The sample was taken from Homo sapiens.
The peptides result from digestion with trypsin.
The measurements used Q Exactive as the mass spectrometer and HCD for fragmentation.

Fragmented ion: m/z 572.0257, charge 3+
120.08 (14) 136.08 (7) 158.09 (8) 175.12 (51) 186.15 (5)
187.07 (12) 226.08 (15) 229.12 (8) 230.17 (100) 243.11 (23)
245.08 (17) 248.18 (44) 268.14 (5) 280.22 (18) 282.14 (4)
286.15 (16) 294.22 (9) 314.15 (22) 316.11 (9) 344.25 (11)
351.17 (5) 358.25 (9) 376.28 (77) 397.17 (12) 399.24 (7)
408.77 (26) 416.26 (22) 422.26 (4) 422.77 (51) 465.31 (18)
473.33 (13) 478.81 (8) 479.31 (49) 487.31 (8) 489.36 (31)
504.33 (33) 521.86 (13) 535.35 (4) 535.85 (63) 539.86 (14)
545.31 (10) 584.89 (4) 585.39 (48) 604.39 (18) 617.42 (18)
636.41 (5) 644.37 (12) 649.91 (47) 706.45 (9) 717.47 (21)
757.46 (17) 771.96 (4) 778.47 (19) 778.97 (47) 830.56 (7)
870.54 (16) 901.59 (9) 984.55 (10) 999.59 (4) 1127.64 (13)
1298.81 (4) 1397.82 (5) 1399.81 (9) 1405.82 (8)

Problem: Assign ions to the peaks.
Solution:
158.09,y1-17
175.12,y1
230.17,whole tag
286.15,y2-17
294.22,b1(2+)
358.25,b2(2+)
399.24,y3-17
416.26,y3
422.77,b3(2+)
479.31,b4(2+)
535.85,b5(2+)
545.31,y4
585.39,b6(2+)
644.37,y5
649.91,b7(2+)
706.45,b8(2+)
757.46,y6
870.54,y7
999.59,y8
1127.64,y9
1298.81,b7

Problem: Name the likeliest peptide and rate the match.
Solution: [TMT6plex]-K[TMT6plex]QELLVEIQR
P(correct): 99%
Lower-ranked matches: none

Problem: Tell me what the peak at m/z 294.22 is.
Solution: m/z 294.22 = b1(2+); the first residue (K), charge 2+.

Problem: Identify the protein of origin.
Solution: Cytohesin-2 (CYTH2, Q99418), residues 26 to 35.